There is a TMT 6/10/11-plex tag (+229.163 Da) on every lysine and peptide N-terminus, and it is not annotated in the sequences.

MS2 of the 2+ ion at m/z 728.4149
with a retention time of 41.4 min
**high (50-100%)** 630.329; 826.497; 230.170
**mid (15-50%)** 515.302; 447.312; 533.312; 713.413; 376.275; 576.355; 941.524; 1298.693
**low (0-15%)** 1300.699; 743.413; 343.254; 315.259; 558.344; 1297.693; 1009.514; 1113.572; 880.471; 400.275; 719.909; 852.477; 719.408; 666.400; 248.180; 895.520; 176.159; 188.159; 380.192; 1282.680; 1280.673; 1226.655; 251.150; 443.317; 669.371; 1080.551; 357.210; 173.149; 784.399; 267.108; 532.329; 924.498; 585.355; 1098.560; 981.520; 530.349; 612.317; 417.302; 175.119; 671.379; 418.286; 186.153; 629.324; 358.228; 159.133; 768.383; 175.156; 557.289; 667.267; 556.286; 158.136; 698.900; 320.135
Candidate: LGDDLHEAK - 0.99
Modifications: only the fixed ones
Calculated monoisotopic mass: 1454.8135 Da
Error: +1.2 ppm
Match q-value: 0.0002
Species: Drosophila melanogaster
Measured neutral mass: 1454.815 Da
Peaks accounted for: y1 376.275, y2 447.312, y3 576.355, y4 713.413, y4 2+ 357.210, y5 826.497, y6 941.524, y8 1113.572, y8 2+ 557.289, b1 343.254, b2 400.275, b3 515.302, b4 630.329, b5 743.413, b6 880.471, b7 1009.514, b8 1080.551, y3-H2O 558.344, y6-NH3 924.498, b4-H2O 612.317, a1 315.259, a6 852.477, a7 981.520, prec-H2O 2+ 719.408, internal-LH 251.150, internal-HE 267.108, internal-LHE 380.192, tag ion 230.170, prec-H2O 2+ M+1 719.909

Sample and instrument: The origin of the sample is Drosophila melanogaster. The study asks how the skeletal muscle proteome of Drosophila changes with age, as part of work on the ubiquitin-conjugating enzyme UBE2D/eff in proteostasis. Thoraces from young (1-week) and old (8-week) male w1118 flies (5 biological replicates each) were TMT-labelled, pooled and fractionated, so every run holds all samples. Recorded for this sample: run type: fraction series; strain: w1118; material: thorax (skeletal muscle), male; mixed conditions: age 1 week and 8 weeks; fraction: 9. Protease for the digest: trypsin. Spectra from Orbitrap Fusion, fragmentation method HCD.